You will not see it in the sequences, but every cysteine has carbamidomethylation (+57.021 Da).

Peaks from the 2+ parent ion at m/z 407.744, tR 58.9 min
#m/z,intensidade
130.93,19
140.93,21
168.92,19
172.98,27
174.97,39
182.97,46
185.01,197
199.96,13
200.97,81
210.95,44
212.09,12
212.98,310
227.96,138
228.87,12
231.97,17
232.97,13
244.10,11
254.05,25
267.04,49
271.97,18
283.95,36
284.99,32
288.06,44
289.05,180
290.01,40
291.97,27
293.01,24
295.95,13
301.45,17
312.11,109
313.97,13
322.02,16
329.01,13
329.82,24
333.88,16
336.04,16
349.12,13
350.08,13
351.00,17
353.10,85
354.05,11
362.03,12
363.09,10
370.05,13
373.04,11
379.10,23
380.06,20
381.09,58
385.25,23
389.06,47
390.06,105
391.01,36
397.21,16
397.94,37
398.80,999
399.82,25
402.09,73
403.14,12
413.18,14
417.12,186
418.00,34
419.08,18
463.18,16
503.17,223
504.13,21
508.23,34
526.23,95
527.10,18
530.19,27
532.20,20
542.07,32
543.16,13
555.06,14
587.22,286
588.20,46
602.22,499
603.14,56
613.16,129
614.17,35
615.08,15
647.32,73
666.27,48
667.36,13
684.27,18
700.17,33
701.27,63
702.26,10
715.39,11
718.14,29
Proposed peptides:
  INGIELR: confident
Modifications: none; Molecular formula: C35H63N11O11; Calculated monoisotopic mass: 813.4709 Da; Matched intensity: 37%; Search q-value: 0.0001; Protein match: Glutathione/L-cysteine transport system ATP-binding/permease protein CydD (cydD, P29018); Position in protein: 408-414; Measured neutral mass: 813.473 Da; Residues whose order the peaks leave open: none
Interpreted peaks: 174.97 y1, 210.95 b2-NH3, 227.96 b2, 267.04 b3-H2O, 288.06 y2, 381.09 b4-NH3, 398.80 prec-H2O^2, 417.12 y3, 418.00 y3+i, 530.19 y4, 587.22 y5, 588.20 y5+i, 701.27 y6, 702.26 y6+i

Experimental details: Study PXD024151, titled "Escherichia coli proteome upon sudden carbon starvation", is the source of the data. The sample was taken from Escherichia coli. Experimental condition: material: cells. Proteins were subjected to digestion with trypsin. Instrument and fragmentation method: LTQ Orbitrap Elite, CID. Fragment m/z values are accurate only to about 0.5.